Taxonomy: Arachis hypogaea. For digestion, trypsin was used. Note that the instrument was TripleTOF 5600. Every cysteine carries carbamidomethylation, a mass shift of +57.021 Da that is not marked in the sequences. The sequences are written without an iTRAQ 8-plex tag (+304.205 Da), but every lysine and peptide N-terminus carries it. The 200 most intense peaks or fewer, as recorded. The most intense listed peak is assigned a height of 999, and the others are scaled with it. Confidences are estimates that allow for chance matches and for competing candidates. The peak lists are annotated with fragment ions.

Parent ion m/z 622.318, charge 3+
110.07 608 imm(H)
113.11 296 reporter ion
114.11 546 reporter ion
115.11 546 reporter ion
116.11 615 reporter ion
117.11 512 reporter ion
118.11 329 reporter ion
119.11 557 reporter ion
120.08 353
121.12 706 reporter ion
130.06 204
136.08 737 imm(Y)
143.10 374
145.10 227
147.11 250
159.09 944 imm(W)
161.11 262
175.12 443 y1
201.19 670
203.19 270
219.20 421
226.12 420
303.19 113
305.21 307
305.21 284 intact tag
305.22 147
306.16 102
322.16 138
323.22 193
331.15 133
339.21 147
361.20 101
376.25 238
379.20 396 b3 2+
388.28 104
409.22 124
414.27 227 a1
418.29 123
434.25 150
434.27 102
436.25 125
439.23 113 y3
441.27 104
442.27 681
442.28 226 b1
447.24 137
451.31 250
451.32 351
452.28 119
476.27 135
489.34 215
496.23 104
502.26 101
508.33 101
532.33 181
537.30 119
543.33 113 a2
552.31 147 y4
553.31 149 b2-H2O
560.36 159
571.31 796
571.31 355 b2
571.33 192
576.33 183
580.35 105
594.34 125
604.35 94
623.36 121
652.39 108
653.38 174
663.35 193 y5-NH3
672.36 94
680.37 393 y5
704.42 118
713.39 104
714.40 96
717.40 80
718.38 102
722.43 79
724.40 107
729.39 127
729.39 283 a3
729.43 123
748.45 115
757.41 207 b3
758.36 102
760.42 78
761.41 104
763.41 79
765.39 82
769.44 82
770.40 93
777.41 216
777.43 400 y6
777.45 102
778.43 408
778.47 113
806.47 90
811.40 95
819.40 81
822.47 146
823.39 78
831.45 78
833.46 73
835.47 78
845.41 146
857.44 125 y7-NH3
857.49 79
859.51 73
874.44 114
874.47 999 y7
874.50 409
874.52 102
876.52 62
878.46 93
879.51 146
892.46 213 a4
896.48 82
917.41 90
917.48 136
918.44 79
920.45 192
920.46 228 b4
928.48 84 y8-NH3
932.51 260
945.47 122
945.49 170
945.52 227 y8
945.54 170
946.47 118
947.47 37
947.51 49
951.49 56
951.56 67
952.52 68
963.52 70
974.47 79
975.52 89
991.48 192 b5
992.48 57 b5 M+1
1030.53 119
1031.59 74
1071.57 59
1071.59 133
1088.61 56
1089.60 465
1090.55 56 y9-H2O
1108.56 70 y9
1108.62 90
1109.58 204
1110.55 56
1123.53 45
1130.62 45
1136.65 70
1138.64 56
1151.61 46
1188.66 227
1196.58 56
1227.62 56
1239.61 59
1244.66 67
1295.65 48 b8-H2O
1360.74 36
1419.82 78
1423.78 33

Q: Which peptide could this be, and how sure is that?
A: HEWYAPPQIYTR
P(correct): 0.99

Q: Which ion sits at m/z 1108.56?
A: That peak, m/z 1108.56, is y9: the last 9 residues (YAPPQIYTR), charge 1+.